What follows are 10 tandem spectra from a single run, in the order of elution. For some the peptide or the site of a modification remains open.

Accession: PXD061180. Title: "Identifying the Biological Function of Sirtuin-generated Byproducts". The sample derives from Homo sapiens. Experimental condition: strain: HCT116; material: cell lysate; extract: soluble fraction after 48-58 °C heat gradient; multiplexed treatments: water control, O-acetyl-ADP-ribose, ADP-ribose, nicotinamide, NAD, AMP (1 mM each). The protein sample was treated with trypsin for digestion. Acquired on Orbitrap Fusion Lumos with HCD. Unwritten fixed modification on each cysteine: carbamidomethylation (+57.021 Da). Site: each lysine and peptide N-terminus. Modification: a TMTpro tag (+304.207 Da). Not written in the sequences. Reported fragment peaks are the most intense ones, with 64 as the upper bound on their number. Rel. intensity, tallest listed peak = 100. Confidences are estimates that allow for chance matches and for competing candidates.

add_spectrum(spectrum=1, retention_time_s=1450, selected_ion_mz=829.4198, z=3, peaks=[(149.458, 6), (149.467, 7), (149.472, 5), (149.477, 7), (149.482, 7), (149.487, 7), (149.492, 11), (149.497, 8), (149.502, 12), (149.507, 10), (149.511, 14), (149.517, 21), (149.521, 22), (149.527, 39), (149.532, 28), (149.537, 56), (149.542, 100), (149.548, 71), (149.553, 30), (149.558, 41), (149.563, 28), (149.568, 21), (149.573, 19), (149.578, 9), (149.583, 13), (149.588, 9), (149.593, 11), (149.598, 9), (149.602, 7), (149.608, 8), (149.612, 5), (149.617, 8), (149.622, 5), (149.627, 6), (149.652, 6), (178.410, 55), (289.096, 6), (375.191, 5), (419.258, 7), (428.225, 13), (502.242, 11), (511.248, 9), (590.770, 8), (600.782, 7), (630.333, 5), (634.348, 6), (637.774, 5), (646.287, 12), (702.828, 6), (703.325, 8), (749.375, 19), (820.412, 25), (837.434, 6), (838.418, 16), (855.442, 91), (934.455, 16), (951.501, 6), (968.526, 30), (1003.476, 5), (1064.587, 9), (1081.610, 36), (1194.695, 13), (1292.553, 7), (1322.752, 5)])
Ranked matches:
#1 NTNDANSCQ[Ammonia-loss]IIIPQNQVNR, 0.75
#2 none of these, 0.25
Measured neutral mass: 2485.238 Da
What each peak is:
y5: 630.333
y7: 855.442
y7^2+: 428.225
y8: 968.526
y9: 1081.610
y10: 1194.695
b1: 419.258
b3: 634.348
b4: 749.375
b5: 820.412
b6: 934.455
b9: 1292.553
y7-NH3: 838.418
y8-NH3: 951.501
y9-NH3: 1064.587
b7-H2O: 1003.476

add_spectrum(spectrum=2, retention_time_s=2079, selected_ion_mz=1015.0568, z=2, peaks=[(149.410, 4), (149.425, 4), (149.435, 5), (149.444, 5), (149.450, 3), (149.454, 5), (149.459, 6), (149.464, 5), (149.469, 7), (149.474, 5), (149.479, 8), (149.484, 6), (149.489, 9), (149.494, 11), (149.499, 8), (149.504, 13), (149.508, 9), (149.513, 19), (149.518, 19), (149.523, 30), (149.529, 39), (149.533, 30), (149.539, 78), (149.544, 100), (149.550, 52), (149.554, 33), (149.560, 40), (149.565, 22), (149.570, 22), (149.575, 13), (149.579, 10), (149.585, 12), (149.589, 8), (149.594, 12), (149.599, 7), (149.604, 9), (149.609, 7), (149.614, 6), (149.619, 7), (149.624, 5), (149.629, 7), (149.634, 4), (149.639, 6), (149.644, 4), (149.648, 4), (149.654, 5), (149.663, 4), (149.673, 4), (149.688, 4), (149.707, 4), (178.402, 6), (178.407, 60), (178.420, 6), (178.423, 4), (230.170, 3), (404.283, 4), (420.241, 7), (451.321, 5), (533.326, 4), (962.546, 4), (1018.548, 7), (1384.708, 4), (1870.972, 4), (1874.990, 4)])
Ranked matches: not identified
Measured neutral mass: 2028.099 Da

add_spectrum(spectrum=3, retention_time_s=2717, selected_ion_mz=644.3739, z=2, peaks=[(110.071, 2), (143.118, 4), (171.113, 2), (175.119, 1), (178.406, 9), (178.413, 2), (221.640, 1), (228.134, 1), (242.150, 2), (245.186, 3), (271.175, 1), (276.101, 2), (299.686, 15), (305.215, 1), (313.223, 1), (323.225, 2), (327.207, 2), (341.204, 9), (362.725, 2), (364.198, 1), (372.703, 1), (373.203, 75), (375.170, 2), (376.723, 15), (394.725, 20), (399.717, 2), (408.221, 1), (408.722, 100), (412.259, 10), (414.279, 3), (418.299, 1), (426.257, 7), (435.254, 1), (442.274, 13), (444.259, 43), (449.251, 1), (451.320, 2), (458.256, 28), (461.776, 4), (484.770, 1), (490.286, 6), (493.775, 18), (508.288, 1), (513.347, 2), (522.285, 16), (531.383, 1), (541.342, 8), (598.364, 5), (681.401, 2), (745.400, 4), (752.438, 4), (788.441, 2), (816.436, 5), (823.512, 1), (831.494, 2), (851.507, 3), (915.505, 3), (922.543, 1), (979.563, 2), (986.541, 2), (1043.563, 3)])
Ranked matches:
#1 HVGM[Oxidation]AVAGLL, 0.99
Theoretical neutral mass: 1286.7341 Da; Bonds covered: 8 of 9; Measured neutral mass: 1286.733 Da
What each peak is:
y2: 245.186
b1: 442.274
b2: 541.342
b3: 598.364
b4: 745.400
b5: 816.436
b5^2+: 408.722
b6: 915.505
b6^2+: 458.256
b7: 986.541
b7^2+: 493.775
b8: 1043.563
b8^2+: 522.285
b4-CH4SO: 681.401
b5-CH4SO: 752.438
b5-H2O^2+: 399.717
b6-CH4SO: 851.507
b6-H2O^2+: 449.251
b7-CH4SO: 922.543
b7-H2O^2+: 484.770
b8-CH4SO: 979.563
a1: 414.279
a2: 513.347
a5: 788.441
int. AV-CO: 143.118
int. AV: 171.113
int. VAG: 228.134
int. AVA: 242.150
int. GM[Oxidation]A: 276.101
int. VGM[Oxidation]A: 375.170
immonium H: 110.071
cleaved tag: 305.215

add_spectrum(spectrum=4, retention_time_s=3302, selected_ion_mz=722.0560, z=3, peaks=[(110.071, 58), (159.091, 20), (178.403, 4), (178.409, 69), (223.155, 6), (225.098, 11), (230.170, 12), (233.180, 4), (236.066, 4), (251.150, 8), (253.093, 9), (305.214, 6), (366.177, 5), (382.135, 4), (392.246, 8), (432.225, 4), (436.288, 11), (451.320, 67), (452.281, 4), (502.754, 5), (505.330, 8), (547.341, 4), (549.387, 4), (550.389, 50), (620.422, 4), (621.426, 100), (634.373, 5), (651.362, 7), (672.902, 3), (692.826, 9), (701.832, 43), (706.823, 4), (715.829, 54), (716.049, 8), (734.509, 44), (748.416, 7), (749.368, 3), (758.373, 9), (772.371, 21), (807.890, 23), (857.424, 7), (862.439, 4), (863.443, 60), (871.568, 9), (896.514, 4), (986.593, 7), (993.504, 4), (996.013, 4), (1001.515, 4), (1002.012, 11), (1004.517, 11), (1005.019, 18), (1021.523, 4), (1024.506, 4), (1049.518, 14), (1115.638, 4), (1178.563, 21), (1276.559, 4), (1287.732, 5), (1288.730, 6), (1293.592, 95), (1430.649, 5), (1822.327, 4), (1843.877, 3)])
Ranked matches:
#1 SLT[Formyl]NDWEDHLAVK, 0.90
Theoretical neutral mass: 2163.1457 Da; Bonds covered: 12 of 12; Measured neutral mass: 2163.146 Da
What each peak is:
y1: 451.320
y2: 550.389
y3: 621.426
y4: 734.509
y5: 871.568
y5^2+: 436.288
y6: 986.593
y7: 1115.638
y8^2+: 651.362
b1: 392.246
b2: 505.330
b3: 634.373
b4: 748.416
b5: 863.443
b6: 1049.518
b7: 1178.563
b8: 1293.592
b9: 1430.649
b9^2+: 715.829
b10^2+: 772.371
b11^2+: 807.890
b12^2+: 857.424
b8-NH3: 1276.559
b9-H2O^2+: 706.823
a6: 1021.523
precursor-H2O^3+: 716.049
int. HL-CO: 223.155
int. DH-CO: 225.098
int. HL: 251.150
int. DH: 253.093
int. DHL: 366.177
int. EDH: 382.135
immonium H: 110.071
immonium W: 159.091
cleaved tag: 305.214

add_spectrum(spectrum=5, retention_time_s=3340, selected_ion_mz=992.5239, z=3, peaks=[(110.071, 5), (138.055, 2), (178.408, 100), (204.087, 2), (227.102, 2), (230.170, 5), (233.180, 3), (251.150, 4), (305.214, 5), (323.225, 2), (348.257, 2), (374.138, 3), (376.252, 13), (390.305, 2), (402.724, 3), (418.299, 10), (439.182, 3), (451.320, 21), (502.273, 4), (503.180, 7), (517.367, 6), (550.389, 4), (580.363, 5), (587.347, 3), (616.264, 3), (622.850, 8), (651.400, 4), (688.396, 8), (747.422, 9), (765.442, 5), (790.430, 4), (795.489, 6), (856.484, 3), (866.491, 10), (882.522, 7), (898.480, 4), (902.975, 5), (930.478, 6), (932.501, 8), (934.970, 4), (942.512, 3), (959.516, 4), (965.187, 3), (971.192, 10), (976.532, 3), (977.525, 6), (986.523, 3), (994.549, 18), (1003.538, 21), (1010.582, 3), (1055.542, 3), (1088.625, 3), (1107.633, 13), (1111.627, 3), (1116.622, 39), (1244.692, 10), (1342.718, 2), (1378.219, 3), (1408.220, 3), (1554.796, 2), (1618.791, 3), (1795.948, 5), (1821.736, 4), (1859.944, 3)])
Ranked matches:
#1 LVS[Formyl]DGQALPEM[Oxidation]EIHLQTNAEK, 0.85
#2 none of these, 0.15
Theoretical neutral mass: 2974.5567 Da; Bonds covered: 16 of 20; Measured neutral mass: 2974.550 Da
What each peak is:
y1: 451.320
y2: 580.363
y3: 651.400
y4: 765.442
y5: 866.491
y6: 994.549
y7: 1107.633
y8: 1244.692
y8^2+: 622.850
y13: 1859.944
y13^2+: 930.478
b1: 418.299
b2: 517.367
b4: 747.422
b6: 932.501
b7: 1003.538
b8: 1116.622
b10: 1342.718
b12: 1618.791
b14^2+: 934.970
b16^2+: 1055.542
y6-H2O: 976.532
y6-NH3: 977.525
y13-CH4SO: 1795.948
y13-CH4SO^2+: 898.480
b12-CH4SO: 1554.796
a1: 390.305
a8: 1088.625
precursor-CH4SO^3+: 971.192
precursor-H2O^3+: 986.523
int. PE: 227.102
int. IH: 251.150
int. PEM[Oxidation]: 374.138
int. PEM[Oxidation]E: 503.180
int. PEM[Oxidation]EI: 616.264
immonium H: 110.071
cleaved tag: 305.214

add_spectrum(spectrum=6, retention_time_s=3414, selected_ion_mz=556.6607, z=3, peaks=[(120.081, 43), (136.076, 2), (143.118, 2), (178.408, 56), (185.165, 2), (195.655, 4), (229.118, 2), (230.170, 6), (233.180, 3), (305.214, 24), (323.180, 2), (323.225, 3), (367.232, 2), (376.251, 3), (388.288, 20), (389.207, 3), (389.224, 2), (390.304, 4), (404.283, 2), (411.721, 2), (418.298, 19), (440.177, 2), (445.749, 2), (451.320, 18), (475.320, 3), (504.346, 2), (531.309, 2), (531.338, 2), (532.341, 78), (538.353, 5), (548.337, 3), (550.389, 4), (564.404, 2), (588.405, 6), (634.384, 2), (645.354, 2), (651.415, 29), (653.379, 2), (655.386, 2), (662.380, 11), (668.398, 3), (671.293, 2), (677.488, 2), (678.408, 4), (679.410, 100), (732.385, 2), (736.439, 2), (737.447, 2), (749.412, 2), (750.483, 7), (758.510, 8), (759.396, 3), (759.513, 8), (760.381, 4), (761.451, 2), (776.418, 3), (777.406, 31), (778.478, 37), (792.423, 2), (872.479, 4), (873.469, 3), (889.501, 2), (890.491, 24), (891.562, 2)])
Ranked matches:
#1 INFVIDNN[Ammonia-loss]K, 0.70
#2 none of these, 0.30
Measured neutral mass: 1666.960 Da
What each peak is:
y1: 451.320
y2: 548.337
y3: 662.380
y4: 777.406
y4^2+: 389.207
y5: 890.491
y5^2+: 445.749
b1: 418.298
b2: 532.341
b3: 679.410
b4: 778.478
b5: 891.562
y2-NH3: 531.309
y3-NH3: 645.354
y3-NH3^2+: 323.180
y4-H2O: 759.396
y4-NH3: 760.381
y5-H2O: 872.479
y5-NH3: 873.469
b4-NH3: 761.451
a1: 390.304
a2: 504.346
a3: 651.415
a4: 750.483
int. ID: 229.118
int. IDNN[Ammonia-loss]: 440.177
immonium F: 120.081
cleaved tag: 305.214

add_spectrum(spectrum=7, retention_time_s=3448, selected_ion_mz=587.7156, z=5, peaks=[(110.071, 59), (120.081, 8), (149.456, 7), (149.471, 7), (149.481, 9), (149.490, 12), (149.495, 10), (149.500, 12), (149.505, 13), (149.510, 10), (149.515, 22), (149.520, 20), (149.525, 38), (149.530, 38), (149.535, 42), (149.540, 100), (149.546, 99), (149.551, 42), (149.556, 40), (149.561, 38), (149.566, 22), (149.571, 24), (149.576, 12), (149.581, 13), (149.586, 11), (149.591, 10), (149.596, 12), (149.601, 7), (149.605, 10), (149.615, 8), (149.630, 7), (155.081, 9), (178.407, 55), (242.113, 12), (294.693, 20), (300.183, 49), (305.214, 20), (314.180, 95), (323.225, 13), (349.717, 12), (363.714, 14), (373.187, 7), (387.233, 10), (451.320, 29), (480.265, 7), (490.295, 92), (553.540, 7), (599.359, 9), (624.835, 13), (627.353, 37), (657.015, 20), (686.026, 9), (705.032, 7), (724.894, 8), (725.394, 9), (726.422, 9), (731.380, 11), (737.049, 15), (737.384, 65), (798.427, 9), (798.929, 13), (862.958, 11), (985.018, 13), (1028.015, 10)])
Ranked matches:
#1 GQHVPGSPFQFTVGPLGEGGAHK + a sodium ion in place of a proton (+21.982 Da) (site open), 0.40
#2 none of these, 0.60
Measured neutral mass: 2933.542 Da
What each peak is:
y1: 451.320
y2^2+: 294.693
y5^2+: 387.233
y10^2+: 624.835
y12^2+: 724.894
y13^2+: 798.427
y19^3+: 737.049
b2: 490.295
b3: 627.353
b3^2+: 314.180
b4: 726.422
b4^2+: 363.714
a3: 599.359
int. PGS: 242.113
int. PFQ: 373.187
immonium H: 110.071
immonium F: 120.081
cleaved tag: 305.214
y12^2+ iso1: 725.394
y13^2+ iso1: 798.929

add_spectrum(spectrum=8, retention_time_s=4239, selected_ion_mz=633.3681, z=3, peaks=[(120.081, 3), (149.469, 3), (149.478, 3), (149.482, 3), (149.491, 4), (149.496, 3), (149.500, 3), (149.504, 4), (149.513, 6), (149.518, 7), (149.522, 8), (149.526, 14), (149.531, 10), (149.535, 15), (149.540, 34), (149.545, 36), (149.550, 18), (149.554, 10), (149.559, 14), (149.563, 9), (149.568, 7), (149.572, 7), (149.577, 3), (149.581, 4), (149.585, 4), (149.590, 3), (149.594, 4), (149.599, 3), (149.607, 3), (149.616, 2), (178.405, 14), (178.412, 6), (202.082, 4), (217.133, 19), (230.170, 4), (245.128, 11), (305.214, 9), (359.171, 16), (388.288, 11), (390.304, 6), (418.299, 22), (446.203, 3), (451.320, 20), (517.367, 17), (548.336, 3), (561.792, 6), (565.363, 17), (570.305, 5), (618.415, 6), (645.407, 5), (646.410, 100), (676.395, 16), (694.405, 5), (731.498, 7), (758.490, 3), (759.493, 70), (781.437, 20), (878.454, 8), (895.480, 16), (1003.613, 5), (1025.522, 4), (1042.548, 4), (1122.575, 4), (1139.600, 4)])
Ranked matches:
#1 IVEIPFNST[Formyl]NK, 0.85
#2 none of these, 0.15
Theoretical neutral mass: 1897.0806 Da; Bonds covered: 10 of 10; Measured neutral mass: 1897.082 Da
What each peak is:
y1: 451.320
y2: 565.363
y3: 694.405
y4: 781.437
y5: 895.480
y6: 1042.548
y7: 1139.600
y7^2+: 570.305
b1: 418.299
b2: 517.367
b3: 646.410
b4: 759.493
b6: 1003.613
y2-NH3: 548.336
y3-H2O: 676.395
y5-NH3: 878.454
y6-NH3: 1025.522
y7-NH3: 1122.575
y7-NH3^2+: 561.792
a1: 390.304
a3: 618.415
a4: 731.498
int. NS: 202.082
int. PF-CO: 217.133
int. PF: 245.128
int. PFN: 359.171
int. PFNS: 446.203
immonium F: 120.081
cleaved tag: 305.214

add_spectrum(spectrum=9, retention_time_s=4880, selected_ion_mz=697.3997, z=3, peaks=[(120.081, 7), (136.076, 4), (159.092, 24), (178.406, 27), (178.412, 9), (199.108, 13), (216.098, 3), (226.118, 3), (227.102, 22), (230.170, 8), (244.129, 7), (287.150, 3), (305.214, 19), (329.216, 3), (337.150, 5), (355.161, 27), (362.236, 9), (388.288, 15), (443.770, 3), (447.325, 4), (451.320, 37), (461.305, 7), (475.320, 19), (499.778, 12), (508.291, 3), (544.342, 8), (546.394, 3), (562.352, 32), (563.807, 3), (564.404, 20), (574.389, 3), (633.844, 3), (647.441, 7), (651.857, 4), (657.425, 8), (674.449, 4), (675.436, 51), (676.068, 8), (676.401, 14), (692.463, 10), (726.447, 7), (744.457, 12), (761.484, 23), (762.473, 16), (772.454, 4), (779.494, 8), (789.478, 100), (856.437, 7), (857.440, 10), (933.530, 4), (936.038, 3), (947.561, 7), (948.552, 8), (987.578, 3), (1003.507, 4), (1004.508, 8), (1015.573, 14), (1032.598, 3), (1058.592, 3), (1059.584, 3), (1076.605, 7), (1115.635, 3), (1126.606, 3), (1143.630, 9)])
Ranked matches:
#1 GISLNPEQWS[Dehydrated]QLK, 0.90
Theoretical neutral mass: 2089.1817 Da; Bonds covered: 11 of 12; Measured neutral mass: 2089.177 Da
What each peak is:
y1: 451.320
y2: 564.404
y3: 692.463
y4: 761.484
y5: 947.561
b1: 362.236
b2: 475.320
b3: 562.352
b4: 675.436
b5: 789.478
b7: 1015.573
b8: 1143.630
y2-H2O: 546.394
y3-H2O: 674.449
y4-NH3: 744.457
y6-NH3: 1058.592
b3-H2O: 544.342
b4-H2O: 657.425
b5-NH3: 772.454
b8-NH3: 1126.606
a2: 447.325
a4: 647.441
a7: 987.578
a8: 1115.635
int. PE-CO: 199.108
int. PE: 227.102
int. PEQ-H2O: 337.150
int. PEQ: 355.161
immonium W: 159.092
cleaved tag: 305.214

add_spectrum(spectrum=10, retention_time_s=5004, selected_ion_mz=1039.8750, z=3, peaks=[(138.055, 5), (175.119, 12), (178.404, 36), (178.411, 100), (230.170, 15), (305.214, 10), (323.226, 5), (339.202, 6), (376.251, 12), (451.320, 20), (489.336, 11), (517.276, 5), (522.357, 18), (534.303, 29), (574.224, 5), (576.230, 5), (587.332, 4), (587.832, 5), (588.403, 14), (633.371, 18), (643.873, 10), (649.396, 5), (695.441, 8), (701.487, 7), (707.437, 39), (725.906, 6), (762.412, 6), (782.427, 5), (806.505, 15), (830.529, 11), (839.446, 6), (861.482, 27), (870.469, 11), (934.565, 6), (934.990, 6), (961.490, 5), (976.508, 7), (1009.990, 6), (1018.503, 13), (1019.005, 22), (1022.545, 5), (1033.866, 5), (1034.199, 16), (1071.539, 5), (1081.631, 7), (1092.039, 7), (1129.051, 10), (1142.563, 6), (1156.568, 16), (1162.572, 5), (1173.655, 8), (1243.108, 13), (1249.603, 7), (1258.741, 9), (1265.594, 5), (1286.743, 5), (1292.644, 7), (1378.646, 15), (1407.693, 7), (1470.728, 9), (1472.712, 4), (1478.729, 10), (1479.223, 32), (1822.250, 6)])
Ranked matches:
#1 TSRPENAIIYNNN[Deamidated]EDFQVGQAK, 0.85
#2 TSRPENAIIYNN[Deamidated]NEDFQVGQAK, 0.05
The doubt is over which residue is modified.
Theoretical neutral mass: 3116.6024 Da; Bonds covered: 12 of 21; Measured neutral mass: 3116.603 Da
What each peak is, assuming the first:
y1: 451.320
y2: 522.357
y4: 707.437
y5: 806.505
y6: 934.565
y7: 1081.631
b3: 649.396
b8: 1173.655
b8^2+: 587.332
b9: 1286.743
b9^2+: 643.873
b11^2+: 782.427
b12^2+: 839.446
b14^2+: 961.490
b15^2+: 1019.005
b17^2+: 1156.568
b15-H2O^2+: 1009.990
a9: 1258.741
precursor-H2O^3+: 1033.866
precursor-NH3^3+: 1034.199
cleaved tag: 305.214
b8^2+ iso1: 587.832